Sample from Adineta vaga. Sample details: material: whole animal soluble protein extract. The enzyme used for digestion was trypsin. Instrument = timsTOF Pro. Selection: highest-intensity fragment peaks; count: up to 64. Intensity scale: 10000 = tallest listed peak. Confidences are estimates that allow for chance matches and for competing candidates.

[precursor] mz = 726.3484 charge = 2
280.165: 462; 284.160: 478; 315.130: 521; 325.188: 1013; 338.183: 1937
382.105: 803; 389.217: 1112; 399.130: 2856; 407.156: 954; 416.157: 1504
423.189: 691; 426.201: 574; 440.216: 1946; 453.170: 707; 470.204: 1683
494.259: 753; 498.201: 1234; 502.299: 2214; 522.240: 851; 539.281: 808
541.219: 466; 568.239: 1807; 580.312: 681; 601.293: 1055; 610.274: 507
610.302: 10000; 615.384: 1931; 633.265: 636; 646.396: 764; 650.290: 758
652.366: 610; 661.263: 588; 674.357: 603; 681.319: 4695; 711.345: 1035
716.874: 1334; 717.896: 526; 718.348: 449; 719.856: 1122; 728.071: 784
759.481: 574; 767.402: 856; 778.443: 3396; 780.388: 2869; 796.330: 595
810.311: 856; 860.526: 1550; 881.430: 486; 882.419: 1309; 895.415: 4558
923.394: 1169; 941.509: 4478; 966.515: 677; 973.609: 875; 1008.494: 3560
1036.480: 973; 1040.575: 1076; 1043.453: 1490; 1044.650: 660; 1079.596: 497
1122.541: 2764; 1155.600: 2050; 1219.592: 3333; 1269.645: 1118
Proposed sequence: TMPNLDVIDDYR
P(correct): 65%
Other contenders: TMPNIDVIDDYR (30%)
Measured neutral mass: 1450.682 Da
Fragment ions (best match): 338.183 (y2), 568.239 (y4), 681.319 (y5), 780.388 (y6), 895.415 (y7), 1008.494 (y8), 1122.541 (y9), 1219.592 (y10), 610.302 (y10²⁺), 601.293 (y10-H2O²⁺), 325.188 (internal-PNL), 440.216 (internal-PNLD), 539.281 (internal-PNLDV), 652.366 (internal-PNLDVI)